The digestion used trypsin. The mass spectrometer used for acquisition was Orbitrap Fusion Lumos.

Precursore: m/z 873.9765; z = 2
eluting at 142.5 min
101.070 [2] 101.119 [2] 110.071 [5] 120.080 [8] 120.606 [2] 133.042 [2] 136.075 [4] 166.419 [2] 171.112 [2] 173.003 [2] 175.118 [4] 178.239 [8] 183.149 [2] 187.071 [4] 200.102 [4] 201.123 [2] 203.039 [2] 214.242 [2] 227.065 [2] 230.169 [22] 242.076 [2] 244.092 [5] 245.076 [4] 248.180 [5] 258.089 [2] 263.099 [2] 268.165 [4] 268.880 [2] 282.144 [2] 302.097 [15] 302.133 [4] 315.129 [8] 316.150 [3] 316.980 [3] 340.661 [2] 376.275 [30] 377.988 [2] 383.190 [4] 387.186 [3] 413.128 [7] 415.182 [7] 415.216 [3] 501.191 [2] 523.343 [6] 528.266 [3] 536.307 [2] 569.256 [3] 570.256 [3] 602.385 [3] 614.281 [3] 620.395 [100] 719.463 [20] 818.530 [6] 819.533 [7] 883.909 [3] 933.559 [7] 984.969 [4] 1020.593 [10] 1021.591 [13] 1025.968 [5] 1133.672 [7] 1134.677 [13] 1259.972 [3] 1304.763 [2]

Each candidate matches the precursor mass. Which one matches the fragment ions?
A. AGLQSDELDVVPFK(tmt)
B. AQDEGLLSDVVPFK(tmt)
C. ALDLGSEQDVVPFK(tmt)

Answer: B, AQDEGLLSDVVPFK(tmt).

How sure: 99%
Peak identities: 620.395 = y3 | 376.275 = y1 | 230.169 = intact tag | 719.463 = y4 | 302.097 = int(DEG) | 1020.593 = y7 | 120.080 = imm(F) | 315.129 = b3 | 1133.672 = y8 | 415.182 = int(DEGL) | 933.559 = y6 | 818.530 = y5 | 523.343 = y2 | 244.092 = int(QD) | 200.102 = b2 | 187.071 = int(EG) | 302.133 = int(SDV) | 245.076 = int(DE) | 415.216 = int(LSDV) | 316.150 = int(LSD) | 614.281 = b6 | 602.385 = y3-H2O | 201.123 = int(LS) | 101.070 = imm(Q) | 501.191 = b5 | 171.112 = int(GL) | 227.065 = int(DE-H2O)